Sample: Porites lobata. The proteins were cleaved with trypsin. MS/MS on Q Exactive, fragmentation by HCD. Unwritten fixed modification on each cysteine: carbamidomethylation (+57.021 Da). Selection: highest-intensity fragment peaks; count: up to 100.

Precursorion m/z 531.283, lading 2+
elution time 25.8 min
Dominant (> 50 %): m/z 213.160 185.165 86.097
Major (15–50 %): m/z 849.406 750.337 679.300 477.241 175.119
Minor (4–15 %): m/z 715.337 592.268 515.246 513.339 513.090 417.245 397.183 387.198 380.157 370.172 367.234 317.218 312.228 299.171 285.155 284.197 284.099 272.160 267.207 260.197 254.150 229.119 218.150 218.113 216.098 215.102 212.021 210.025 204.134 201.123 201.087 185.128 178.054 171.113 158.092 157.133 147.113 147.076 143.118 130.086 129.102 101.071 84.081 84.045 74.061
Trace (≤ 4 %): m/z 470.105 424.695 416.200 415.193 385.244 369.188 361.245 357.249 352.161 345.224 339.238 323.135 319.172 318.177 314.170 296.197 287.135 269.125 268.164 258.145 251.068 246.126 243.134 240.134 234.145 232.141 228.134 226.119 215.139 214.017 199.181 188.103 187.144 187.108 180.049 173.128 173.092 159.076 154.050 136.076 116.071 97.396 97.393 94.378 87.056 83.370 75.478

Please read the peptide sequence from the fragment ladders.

The neutral mass is 1060.551 Da for the 2+ precursor at m/z 531.283.

From the C-terminus, the y series, with water plus one proton (19.018) as its origin:
y1 175.119: +156.101 = R
y2 232.141: +57.022 = G
y3 319.172: +87.031 = S
y5 477.241: +158.069 = a gap that may be A + S, or G + T (this step gives no order)
y6 592.268: +115.027 = D
y7 679.300: +87.032 = S
y8 750.337: +71.037 = A
y9 849.406: +99.069 = V
Last y -> MH+ (whole peptide): 212.15 = a gap that may be L/I + V (this step gives no order)

In the b series, reading runs from the N-terminus and begins at a proton (1.007):
b2 213.160: +212.153 = a gap that may be L/I + V (this step gives no order)
b3 312.228: +99.068 = V

Result: (212.153 Da)VASD(158.069 Da)SGR, incomplete where a mass is shown.

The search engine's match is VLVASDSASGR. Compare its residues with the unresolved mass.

VL accounts for the 212.153 gap (calc. 212.152).
SA accounts for the 158.069 gap (calc. 158.069).
The peptide's calculated mass is 1060.551 Da.

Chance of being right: 0.99
Assigned peaks:
86.097: immonium L/I
143.118: int(VA-CO)
158.092: y1-NH3
159.076: int(AS)
171.113: int(VA)
175.119: y1
185.165: a2
213.160: b2
216.098: int(ASG)
232.141: y2
240.134: int(VAS-H2O)
258.145: int(VAS)
284.197: int(LVA)
312.228: b3
319.172: y3
416.200: y9-H2O 2+
477.241: y5
592.268: y6
679.300: y7
750.337: y8
849.406: y9